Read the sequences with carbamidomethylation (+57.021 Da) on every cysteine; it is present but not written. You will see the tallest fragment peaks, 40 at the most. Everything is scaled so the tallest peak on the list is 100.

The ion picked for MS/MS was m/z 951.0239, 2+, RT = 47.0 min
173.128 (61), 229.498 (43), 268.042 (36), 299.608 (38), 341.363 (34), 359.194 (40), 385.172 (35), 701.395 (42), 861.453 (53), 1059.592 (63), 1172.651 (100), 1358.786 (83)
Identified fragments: y3 at 359.194, y7 at 861.453, y9 at 1059.592, y12 at 1358.786, a2 at 173.128
Candidates:
* SLDNLSVLVVIFQNPDK [good]
PTMs: none
Chemical formula: C86H141N21O27
Calculated monoisotopic mass: 1900.0306 Da
Precursor mass error: +1.4 ppm
Backbone bonds with an ion: 4 of 16
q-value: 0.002
Precursor neutral mass: 1900.033 Da

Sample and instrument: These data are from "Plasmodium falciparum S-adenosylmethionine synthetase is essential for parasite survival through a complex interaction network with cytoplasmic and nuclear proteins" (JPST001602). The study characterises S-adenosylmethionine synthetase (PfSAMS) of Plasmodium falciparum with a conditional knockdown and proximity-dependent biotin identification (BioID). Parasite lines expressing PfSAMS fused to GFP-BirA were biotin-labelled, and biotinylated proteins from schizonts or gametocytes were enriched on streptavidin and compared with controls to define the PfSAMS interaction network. The sample: organism: Plasmodium falciparum; strain: NF54; extract: streptavidin pull-down of biotinylated proteins; method: nanoLC-MS/MS Orbitrap Exploris 480 DDA positive mode. Cleaved with trypsin. Dissociation method: HCD.